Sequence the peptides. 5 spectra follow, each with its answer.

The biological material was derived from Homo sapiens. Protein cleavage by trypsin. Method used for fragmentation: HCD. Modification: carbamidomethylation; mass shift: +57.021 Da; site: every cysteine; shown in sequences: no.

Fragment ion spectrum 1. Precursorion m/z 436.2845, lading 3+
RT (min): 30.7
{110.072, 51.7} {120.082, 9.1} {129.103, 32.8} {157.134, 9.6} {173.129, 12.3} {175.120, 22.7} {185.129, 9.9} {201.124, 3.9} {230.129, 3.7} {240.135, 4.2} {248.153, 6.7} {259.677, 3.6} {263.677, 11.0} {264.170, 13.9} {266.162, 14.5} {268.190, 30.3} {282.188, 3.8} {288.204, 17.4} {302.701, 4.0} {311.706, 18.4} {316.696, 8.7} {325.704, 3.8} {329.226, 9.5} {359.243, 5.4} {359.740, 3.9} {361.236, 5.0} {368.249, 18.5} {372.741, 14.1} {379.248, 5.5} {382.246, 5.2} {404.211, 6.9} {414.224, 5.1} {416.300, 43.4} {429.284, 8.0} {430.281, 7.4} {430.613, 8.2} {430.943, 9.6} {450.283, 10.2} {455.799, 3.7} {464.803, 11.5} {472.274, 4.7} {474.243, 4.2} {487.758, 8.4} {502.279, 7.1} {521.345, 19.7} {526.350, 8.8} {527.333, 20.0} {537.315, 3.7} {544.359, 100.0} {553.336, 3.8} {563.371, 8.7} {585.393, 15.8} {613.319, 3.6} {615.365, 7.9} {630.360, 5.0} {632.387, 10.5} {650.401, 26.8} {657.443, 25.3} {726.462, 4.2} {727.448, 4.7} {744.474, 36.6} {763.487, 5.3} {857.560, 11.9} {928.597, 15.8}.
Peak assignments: 110.072 -> H immonium | 157.134 -> internal-IA-CO | 173.129 -> internal-LS-CO | 175.120 -> y1 | 185.129 -> internal-IA | 201.124 -> internal-LS | 248.153 -> b2-H2O | 264.170 -> y4-NH3++ | 266.162 -> b2 | 282.188 -> b5++ | 288.204 -> y2 | 316.696 -> b6-H2O++ | 325.704 -> b6++ | 329.226 -> y5++ | 361.236 -> b3-H2O | 372.741 -> y6++ | 379.248 -> b3 | 382.246 -> b7++ | 416.300 -> y3 | 429.284 -> y7++ | 430.281 -> precursor-H2O+++ | 430.613 -> precursor-H2O+++ isotope | 450.283 -> b4 | 455.799 -> y8-H2O++ | 464.803 -> y8++ | 521.345 -> y9++ | 526.350 -> y4-H2O | 527.333 -> y4-NH3 | 544.359 -> y4 | 563.371 -> b5 | 585.393 -> y10++ | 632.387 -> b6-H2O | 650.401 -> b6 | 657.443 -> y5 | 726.462 -> y6-H2O | 727.448 -> y6-NH3 | 744.474 -> y6 | 763.487 -> b7 | 857.560 -> y7 | 928.597 -> y8
Ranked matches:
- HKIALSIQKLR - 0.99
Mods: none
Chemical formula: C59H107N19O14
Monoisotopic mass: 1305.8245 Da
Bonds covered: 10 of 10

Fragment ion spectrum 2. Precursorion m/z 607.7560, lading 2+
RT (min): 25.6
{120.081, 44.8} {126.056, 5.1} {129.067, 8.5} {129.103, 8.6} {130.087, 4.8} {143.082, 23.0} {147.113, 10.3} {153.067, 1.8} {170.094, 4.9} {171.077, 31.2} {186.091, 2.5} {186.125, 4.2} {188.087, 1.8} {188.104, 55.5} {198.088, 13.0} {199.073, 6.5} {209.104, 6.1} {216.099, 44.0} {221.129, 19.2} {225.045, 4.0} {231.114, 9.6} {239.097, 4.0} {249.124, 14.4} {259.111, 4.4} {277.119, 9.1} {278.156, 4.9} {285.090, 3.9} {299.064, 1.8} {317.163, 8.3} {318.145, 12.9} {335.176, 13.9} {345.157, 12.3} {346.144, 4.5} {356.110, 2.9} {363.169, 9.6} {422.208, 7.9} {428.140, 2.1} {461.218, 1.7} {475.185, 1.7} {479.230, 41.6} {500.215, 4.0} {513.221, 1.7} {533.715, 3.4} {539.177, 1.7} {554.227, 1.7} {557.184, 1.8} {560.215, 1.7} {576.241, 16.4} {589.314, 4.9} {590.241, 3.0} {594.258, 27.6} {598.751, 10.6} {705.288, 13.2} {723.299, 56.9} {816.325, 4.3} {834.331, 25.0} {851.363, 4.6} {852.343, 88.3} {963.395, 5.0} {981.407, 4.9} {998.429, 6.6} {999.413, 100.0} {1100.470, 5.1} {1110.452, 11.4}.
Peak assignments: 120.081 -> F immonium | 129.103 -> y1-H2O | 130.087 -> y1-NH3 | 147.113 -> y1 | 188.104 -> a2 | 198.088 -> b2-H2O | 199.073 -> b2-NH3 | 216.099 -> b2 | 221.129 -> internal-TF-CO | 231.114 -> y5-H2O++ | 249.124 -> internal-TF | 277.119 -> internal-FQ(+0.98) | 278.156 -> y2 | 335.176 -> y3 | 345.157 -> b3-H2O | 346.144 -> b3-NH3 | 363.169 -> b3 | 422.208 -> y4 | 461.218 -> y5-H2O | 475.185 -> b4-NH3 | 479.230 -> y5 | 500.215 -> y9++ | 576.241 -> y6-H2O | 594.258 -> y6 | 598.751 -> precursor-H2O++ | 705.288 -> y7-H2O | 723.299 -> y7 | 834.331 -> y8-H2O | 852.343 -> y8 | 981.407 -> y9-H2O | 999.413 -> y9 | 1100.470 -> y10
Ranked matches:
- NTFQ(+0.98)EDGSGMK - 0.99
Mods: deamidation on Q4
Chemical formula: C49H75N13O21S
Monoisotopic mass: 1213.4921 Da
Bonds covered: 10 of 10

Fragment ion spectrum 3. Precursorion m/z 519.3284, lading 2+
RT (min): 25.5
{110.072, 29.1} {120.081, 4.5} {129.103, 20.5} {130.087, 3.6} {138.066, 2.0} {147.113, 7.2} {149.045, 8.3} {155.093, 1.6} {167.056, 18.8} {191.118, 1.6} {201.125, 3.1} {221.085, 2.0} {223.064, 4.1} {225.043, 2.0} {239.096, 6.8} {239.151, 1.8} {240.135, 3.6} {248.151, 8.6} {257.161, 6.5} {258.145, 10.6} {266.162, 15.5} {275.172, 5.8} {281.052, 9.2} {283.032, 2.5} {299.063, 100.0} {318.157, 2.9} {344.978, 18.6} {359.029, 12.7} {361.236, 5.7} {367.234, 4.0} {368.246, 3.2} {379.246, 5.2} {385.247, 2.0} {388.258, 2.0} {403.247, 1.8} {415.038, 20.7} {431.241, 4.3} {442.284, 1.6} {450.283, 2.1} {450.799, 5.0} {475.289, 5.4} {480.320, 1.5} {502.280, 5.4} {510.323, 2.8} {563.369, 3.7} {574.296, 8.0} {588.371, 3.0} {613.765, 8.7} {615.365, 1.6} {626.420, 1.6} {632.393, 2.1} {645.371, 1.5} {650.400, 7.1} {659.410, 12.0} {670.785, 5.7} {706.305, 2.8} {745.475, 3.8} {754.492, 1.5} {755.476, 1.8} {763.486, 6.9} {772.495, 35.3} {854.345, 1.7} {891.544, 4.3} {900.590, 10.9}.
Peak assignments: 110.072 -> H immonium | 129.103 -> y1-H2O | 130.087 -> y1-NH3 | 147.113 -> y1 | 248.151 -> b2-H2O | 257.161 -> y2-H2O | 258.145 -> y2-NH3 | 266.162 -> b2 | 275.172 -> y2 | 361.236 -> b3-H2O | 379.246 -> b3 | 385.247 -> internal-IALS | 388.258 -> y3 | 442.284 -> y8-NH3++ | 450.283 -> b4 | 450.799 -> y8++ | 475.289 -> y4 | 510.323 -> precursor-H2O++ | 563.369 -> b5 | 588.371 -> y5 | 632.393 -> b6-H2O | 650.400 -> b6 | 659.410 -> y6 | 745.475 -> b7-H2O | 755.476 -> y7-NH3 | 763.486 -> b7 | 772.495 -> y7 | 891.544 -> b8 | 900.590 -> y8
Ranked matches:
- HKIALSIQK - 0.99
Mods: none
Chemical formula: C47H84N14O12
Monoisotopic mass: 1036.6393 Da
Bonds covered: 8 of 8

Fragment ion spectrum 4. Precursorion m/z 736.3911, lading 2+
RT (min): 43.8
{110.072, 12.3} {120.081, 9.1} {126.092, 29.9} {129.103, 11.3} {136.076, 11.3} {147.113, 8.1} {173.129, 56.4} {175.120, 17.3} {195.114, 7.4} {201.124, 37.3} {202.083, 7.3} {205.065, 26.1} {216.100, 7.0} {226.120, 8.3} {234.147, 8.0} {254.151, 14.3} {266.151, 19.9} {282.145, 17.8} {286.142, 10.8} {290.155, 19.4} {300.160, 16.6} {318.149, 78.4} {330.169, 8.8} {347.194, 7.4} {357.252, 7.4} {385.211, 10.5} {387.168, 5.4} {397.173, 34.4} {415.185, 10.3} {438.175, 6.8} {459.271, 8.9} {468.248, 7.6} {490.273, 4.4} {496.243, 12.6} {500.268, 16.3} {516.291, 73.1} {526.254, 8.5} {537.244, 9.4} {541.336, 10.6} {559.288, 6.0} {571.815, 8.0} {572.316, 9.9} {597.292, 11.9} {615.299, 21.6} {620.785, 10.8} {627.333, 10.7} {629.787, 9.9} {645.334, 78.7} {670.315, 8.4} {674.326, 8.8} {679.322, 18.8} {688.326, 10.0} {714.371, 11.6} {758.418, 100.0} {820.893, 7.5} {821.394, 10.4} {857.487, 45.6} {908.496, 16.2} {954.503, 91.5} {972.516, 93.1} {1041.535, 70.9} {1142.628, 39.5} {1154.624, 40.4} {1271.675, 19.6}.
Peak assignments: 126.092 -> K(ac)-NH3 immonium | 173.129 -> a2 | 175.120 -> y1 | 201.124 -> b2 | 286.142 -> internal-K(+42.01)D | 330.169 -> b3 | 385.211 -> internal-K(+42.01)DV | 397.173 -> internal-EK(+42.01)D-H2O | 415.185 -> internal-EK(+42.01)D | 459.271 -> y4 | 500.268 -> b4 | 516.291 -> y5 | 571.815 -> y10++ | 572.316 -> y10++ isotope | 597.292 -> b5-H2O | 615.299 -> b5 | 645.334 -> y6 | 714.371 -> b6 | 758.418 -> y7 | 857.487 -> y8 | 954.503 -> y9-H2O | 972.516 -> y9 | 1142.628 -> y10 | 1271.675 -> y11
Ranked matches:
- SLEK(+42.01)DVLEGGNLR - 0.99
Mods: acetylation on K4
Chemical formula: C62H106N18O23
Monoisotopic mass: 1470.7678 Da
Bonds covered: 9 of 12

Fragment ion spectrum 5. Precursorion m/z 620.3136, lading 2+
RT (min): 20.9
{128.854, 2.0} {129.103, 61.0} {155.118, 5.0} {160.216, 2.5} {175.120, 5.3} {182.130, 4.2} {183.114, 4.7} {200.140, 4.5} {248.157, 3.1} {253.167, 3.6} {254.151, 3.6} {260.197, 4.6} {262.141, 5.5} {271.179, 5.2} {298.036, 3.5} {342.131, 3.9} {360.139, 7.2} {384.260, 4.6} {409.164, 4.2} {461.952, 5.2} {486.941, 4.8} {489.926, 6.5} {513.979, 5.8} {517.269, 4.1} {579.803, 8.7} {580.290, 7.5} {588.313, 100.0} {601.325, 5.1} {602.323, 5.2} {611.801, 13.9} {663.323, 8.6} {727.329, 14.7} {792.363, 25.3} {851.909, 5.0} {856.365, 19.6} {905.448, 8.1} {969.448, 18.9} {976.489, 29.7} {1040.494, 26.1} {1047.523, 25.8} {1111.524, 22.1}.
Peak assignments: 175.120 -> y1 | 182.130 -> b2-H2O | 183.114 -> b2-NH3 | 200.140 -> b2 | 253.167 -> b3-H2O | 254.151 -> b3-NH3 | 271.179 -> b3 | 384.260 -> b4 | 580.290 -> y4 | 588.313 -> precursor-CH4SO++ | 611.801 -> precursor-NH3++ | 663.323 -> y5-CH4SO | 727.329 -> y5 | 792.363 -> y6-CH4SO | 856.365 -> y6 | 905.448 -> y7-CH4SO | 969.448 -> y7 | 976.489 -> y8-CH4SO | 1040.494 -> y8 | 1047.523 -> y9-CH4SO | 1111.524 -> y9
Ranked matches:
- KAALEM(+15.99)QNYR - 0.99
Mods: oxidation on M6
Chemical formula: C52H86N16O17S
Monoisotopic mass: 1238.6078 Da
Bonds covered: 7 of 9